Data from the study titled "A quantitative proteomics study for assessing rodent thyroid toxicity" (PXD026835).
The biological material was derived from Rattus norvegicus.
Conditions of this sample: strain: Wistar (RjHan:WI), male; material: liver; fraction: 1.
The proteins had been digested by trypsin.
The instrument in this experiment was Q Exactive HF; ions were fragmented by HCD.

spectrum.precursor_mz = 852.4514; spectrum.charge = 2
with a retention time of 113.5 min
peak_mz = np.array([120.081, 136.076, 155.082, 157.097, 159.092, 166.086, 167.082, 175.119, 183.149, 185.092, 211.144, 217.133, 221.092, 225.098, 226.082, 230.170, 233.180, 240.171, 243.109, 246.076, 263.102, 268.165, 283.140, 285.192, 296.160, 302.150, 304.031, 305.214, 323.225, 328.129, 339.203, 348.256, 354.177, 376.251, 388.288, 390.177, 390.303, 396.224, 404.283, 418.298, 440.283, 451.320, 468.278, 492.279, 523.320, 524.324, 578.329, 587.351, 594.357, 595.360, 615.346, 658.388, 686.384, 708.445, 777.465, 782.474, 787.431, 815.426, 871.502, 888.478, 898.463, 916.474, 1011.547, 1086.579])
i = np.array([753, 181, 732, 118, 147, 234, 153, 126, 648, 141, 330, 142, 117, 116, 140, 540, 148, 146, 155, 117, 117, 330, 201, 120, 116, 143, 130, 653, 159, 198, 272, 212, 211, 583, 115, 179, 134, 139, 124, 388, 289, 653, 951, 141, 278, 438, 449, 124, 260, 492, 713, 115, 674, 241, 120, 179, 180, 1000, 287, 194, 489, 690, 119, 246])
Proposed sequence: [TMTpro]-YFAETIGPLQNF, probability 0.99
Modifications: a TMTpro tag on the N-terminus; Error: -0.5 ppm; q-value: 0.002; Organism: Rattus norvegicus; Measured neutral mass: 1702.888 Da; Order not shown by the fragments: I6-G7, P8-N11
Marked peaks:
  120.081 imm. F
  136.076 imm. Y
  166.086 y1
  263.102 y2-17
  268.165 int IGP
  305.214 cleaved tag
  339.203 int PLQ
  390.177 y3-18
  396.224 int GPLQ
  440.283 a1
  468.278 b1
  587.351 a2
  615.346 b2
  658.388 a3
  686.384 b3
  787.431 a4
  815.426 b4
  888.478 a5
  898.463 b5-18
  916.474 b5
  1011.547 b6-18
  1086.579 b7